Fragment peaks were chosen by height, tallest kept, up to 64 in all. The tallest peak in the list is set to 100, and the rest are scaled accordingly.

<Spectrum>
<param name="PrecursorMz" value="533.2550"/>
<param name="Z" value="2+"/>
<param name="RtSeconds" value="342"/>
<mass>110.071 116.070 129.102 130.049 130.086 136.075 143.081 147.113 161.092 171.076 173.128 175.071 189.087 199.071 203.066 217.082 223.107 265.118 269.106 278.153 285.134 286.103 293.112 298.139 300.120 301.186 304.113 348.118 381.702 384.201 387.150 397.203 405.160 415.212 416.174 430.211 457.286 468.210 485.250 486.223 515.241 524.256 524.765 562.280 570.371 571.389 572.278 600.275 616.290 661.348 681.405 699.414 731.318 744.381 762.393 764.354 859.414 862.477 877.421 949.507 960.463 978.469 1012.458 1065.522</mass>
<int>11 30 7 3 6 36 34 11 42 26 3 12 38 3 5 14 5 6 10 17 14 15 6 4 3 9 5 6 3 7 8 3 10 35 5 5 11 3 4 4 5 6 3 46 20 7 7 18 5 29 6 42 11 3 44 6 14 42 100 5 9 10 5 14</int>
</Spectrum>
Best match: STDTVFHMK - 99%
Chemical formula: C46H72N12O15S
Precursor error: -0.6 ppm
Intensity explained: 60%
Neutral mass: 1064.495 Da
Residues the ladder does not order: none
Assignments: 147.113 [y_1]; 278.153 [y_2]; 415.212 [y_3]; 562.280 [y_4]; 661.348 [y_5]; 762.393 [y_6]; 381.702 [y_6++]; 877.421 [y_7]; 978.469 [y_8]; 189.087 [b_2]; 304.113 [b_3]; 405.160 [b_4]; 129.102 [y_1-H2O]; 130.086 [y_1-NH3]; 397.203 [y_3-H2O]; 744.381 [y_6-H2O]; 859.414 [y_7-H2O]; 430.211 [y_7-H2O++]; 960.463 [y_8-H2O]; 171.076 [b_2-H2O]; 286.103 [b_3-H2O]; 387.150 [b_4-H2O]; 486.223 [b_5-H2O]; 161.092 [a_2]; 199.071 [int. TD-H2O]; 217.082 [int. TD]; 269.106 [int. HM]; 285.134 [int. FH]; 384.201 [int. VFH]; 416.174 [int. FHM]; 485.250 [int. TVFH]; 515.241 [int. VFHM]; 110.071 [imm(H)]

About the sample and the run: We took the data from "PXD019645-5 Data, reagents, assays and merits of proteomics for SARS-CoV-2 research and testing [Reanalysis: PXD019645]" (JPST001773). The protein sample was treated with trypsin for digestion. Spectra from Orbitrap Fusion Lumos.